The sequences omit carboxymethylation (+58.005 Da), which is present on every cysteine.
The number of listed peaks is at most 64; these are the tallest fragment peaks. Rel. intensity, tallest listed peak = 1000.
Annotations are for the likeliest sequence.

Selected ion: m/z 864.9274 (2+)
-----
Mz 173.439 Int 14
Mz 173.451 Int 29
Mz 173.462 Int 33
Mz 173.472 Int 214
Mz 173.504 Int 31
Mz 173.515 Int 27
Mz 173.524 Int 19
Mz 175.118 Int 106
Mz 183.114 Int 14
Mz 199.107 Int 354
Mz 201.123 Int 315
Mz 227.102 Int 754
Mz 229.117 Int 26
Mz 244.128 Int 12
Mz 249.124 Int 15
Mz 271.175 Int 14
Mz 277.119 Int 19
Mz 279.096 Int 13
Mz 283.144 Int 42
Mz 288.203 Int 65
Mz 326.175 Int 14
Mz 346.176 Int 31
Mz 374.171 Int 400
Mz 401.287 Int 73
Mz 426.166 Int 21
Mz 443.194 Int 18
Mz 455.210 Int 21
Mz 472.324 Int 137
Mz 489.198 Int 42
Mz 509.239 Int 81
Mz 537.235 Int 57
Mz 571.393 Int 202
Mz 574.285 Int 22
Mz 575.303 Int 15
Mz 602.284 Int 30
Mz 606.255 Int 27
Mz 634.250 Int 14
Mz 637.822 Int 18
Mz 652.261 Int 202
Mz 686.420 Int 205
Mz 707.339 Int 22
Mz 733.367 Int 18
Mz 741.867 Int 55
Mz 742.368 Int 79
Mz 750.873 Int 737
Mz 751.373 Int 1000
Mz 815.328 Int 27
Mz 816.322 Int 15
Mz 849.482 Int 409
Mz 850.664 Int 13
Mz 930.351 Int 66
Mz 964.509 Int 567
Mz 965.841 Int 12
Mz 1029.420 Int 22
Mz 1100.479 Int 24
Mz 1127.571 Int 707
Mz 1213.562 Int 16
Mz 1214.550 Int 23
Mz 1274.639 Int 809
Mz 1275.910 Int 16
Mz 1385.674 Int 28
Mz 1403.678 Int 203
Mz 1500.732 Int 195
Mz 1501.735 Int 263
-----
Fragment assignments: y12++ isotope 751.373; y10 1274.639; internal PE 227.102; y12++ 750.873; y9 1127.571; y8 964.509; y7 849.482; internal PEF 374.171; internal PE-CO 199.107; a2 201.123; y12 isotope 1501.735; y6 686.420; y11 1403.678; y5 571.393; internal PEFYD 652.261; y12 1500.732; y4 472.324; y1 175.118; y12-H2O++ isotope 742.368; y3 401.287; y2 288.203; internal PEFY 537.235; y12-H2O++ 741.867; b5 602.284; y11-H2O 1385.674; internal PEFYDY 815.328; b2 229.117; a5 574.285; b4 455.210; internal FYD 426.166; internal EF 277.119; y10++ 637.822; internal EF-CO 249.124; y2-NH3 271.175; b3 326.175; internal YD 279.096
Top candidate: DIPEFYDYDVALIR 0.99
Modified residues: none
Precursor mass error: -0.2 ppm
Intensity explained: 90%
Observed mass: 1727.840 Da

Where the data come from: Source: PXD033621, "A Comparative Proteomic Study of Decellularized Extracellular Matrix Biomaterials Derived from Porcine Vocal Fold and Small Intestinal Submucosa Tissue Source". Sample species: Sus scrofa. The study compares the proteomes of decellularized extracellular matrix (dECM) biomaterials from two porcine tissue sources. Native vocal fold tissue, vocal fold dECM, and a commercial small intestinal submucosa dECM were each analysed in six runs. Sample conditions: material: small intestinal submucosa; treatment: decellularized (commercial). Proteolysis: trypsin. Recorded on Orbitrap Fusion.